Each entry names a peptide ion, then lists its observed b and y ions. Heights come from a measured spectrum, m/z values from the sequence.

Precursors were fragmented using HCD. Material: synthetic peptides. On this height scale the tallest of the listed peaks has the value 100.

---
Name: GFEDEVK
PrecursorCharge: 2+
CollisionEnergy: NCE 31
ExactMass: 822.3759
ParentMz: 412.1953
mzs: [619.29, 246.18, 147.11, 490.25, 205.10, 375.22, 383.68]
intensities: [100, 43, 34, 31, 24, 14, 4]
annotation: ["y5", "y2", "y1", "y4", "b2", "y3", "y6++"]

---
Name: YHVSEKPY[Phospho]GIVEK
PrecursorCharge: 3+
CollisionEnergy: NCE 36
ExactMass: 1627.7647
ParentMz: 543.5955
mzs: [301.13, 147.11, 885.41, 443.21, 615.29, 400.20, 664.83, 276.16, 507.26, 375.22, 788.36, 1254.56, 545.33, 627.78]
intensities: [100, 46, 45, 31, 26, 22, 22, 18, 15, 4, 4, 4, 3, 3]
annotation: ["b2", "y1", "y7", "y7++", "y10++", "b3", "y11++", "y2", "y8++", "y3", "y6", "b10", "y5", "b10++"]

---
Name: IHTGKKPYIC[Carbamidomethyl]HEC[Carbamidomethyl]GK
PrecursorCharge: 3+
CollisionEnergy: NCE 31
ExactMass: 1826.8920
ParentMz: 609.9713
mzs: [251.15, 789.38, 1163.50, 582.25, 738.86, 364.16, 352.20, 630.27, 646.30, 903.38, 204.13, 147.11, 1066.44, 493.21, 463.27, 710.35, 841.40, 857.91, 269.16, 452.19]
intensities: [100, 92, 45, 21, 20, 18, 14, 13, 13, 11, 9, 8, 7, 6, 5, 5, 5, 5, 3, 3]
annotation: ["b2", "y13++", "y9", "y9++", "y12++", "y3", "b3", "y5", "y10++", "y7", "y2", "y1", "y8", "y4", "b8++", "y11++", "b14++", "y14++", "b5++", "y7++"]

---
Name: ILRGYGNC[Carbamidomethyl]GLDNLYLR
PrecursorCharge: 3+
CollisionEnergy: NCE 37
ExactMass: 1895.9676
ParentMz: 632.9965
mzs: [793.42, 678.39, 175.12, 774.43, 451.27, 564.35, 991.48, 660.38, 906.50, 288.20, 383.28, 603.36, 227.18, 892.45, 934.46, 1219.59, 387.72, 440.30, 467.73, 496.24, 805.39]
intensities: [100, 91, 68, 65, 61, 40, 40, 34, 32, 31, 16, 11, 10, 6, 6, 6, 3, 3, 3, 2, 2]
annotation: ["y6", "y5", "y1", "b7", "y3", "y4", "b9", "b6", "y7", "y2", "b3", "b5", "b2", "y15++", "b8", "b11", "b7++", "b4", "b8++", "b9++", "b14++"]

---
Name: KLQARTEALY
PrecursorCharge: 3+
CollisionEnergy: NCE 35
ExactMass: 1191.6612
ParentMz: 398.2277
mzs: [182.08, 414.24, 449.76, 898.51, 827.47, 242.19, 506.30, 295.17, 349.72]
intensities: [100, 27, 27, 14, 8, 3, 3, 2, 2]
annotation: ["y1", "b7++", "b8++", "b8", "b7", "b2", "b9++", "y2", "b6++"]

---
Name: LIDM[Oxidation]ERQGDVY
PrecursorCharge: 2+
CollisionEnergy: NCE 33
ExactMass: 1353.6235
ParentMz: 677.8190
mzs: [1128.46, 1074.49, 182.08, 537.75, 227.18, 281.15, 737.36, 866.40, 1013.44, 342.20, 1173.56, 774.38, 1241.55, 959.46, 902.44, 587.28, 489.24, 618.28, 581.26]
intensities: [100, 97, 61, 49, 46, 23, 23, 22, 22, 20, 14, 10, 9, 8, 7, 5, 3, 2, 1]
annotation: ["y9", "b9", "y1", "b9++", "b2", "y2", "y6", "y7", "y8", "b3", "b10", "b6", "y10", "b8", "b7", "b10++", "b4", "b5", "y5"]

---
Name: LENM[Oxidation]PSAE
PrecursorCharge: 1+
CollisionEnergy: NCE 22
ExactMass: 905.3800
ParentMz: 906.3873
mzs: [504.21, 403.18, 759.33, 664.26, 550.22, 357.18, 688.30, 601.27]
intensities: [100, 65, 44, 26, 13, 10, 10, 5]
annotation: ["b4", "y4", "b7", "y6", "y5", "b3", "b6", "b5"]